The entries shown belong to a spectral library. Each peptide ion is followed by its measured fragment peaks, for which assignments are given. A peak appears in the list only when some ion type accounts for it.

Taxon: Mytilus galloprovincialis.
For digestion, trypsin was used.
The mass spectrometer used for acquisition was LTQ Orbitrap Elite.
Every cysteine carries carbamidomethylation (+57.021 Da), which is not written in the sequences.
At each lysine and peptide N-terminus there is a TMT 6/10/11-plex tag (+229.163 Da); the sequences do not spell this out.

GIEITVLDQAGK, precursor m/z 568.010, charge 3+
230.170 = 41 "intact tag", 376.275 = 24 "y1",
400.273 = 24 "b2", 433.297 = 87 "y2",
504.335 = 55 "y3", 529.318 = 100 "b3",
614.405 = 14 "a4", 632.393 = 13 "y4",
642.403 = 55 "b4", 699.418 = 16 "y11-H2O^2",
725.442 = 65 "b5-H2O", 743.451 = 90 "b5",
747.422 = 32 "y5", 842.518 = 18 "b6"
Probability: 0.99